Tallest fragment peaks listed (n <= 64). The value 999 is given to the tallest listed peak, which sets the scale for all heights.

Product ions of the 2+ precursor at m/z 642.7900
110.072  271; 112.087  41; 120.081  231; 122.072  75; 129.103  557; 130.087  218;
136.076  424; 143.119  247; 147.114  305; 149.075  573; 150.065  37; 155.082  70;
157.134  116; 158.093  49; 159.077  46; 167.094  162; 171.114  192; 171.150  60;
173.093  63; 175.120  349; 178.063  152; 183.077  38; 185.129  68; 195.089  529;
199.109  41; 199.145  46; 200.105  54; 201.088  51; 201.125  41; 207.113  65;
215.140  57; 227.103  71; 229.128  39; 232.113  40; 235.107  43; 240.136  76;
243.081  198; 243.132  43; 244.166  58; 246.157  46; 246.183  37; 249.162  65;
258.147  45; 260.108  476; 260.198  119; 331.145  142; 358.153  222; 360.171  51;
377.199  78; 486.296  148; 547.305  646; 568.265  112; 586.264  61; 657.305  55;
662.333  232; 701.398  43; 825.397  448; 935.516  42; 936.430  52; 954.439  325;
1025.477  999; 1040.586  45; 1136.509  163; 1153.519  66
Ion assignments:
m/z 112.087: Imm-R-NH3
m/z 136.076: Imm-Y
m/z 143.119: internal GL-CO
m/z 158.093: y(1)-NH3+
m/z 171.114: internal GL
m/z 173.093: internal AE-CO
m/z 175.120: y(1)+
m/z 183.077: internal AE-H2O
m/z 200.105: internal QA
m/z 201.088: internal AE
m/z 229.128: y(2)-NH3+
m/z 232.113: a(2)+
m/z 243.081: b(2)-NH3+
m/z 246.157: y(2)+
m/z 260.108: b(2)+
m/z 331.145: b(3)+
m/z 360.171: y(3)-NH3+
m/z 377.199: y(3)+
m/z 547.305: y(5)+
m/z 568.265: y(10)-H2O++
m/z 662.333: y(6)+
m/z 825.397: y(7)+
m/z 936.430: y(8)-H2O+
m/z 954.439: y(8)+
m/z 1025.477: y(9)+
m/z 1136.509: y(10)-NH3+
Best hit: MQAEYDGLMAR (0.99)
Backbone bonds with an ion: 8 of 10
Precursor neutral mass: 1283.565 Da
Stretches of unproven order: M1-Q2, G7-L8

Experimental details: The peptides result from digestion with trypsin. Fragmentation mode: HCD.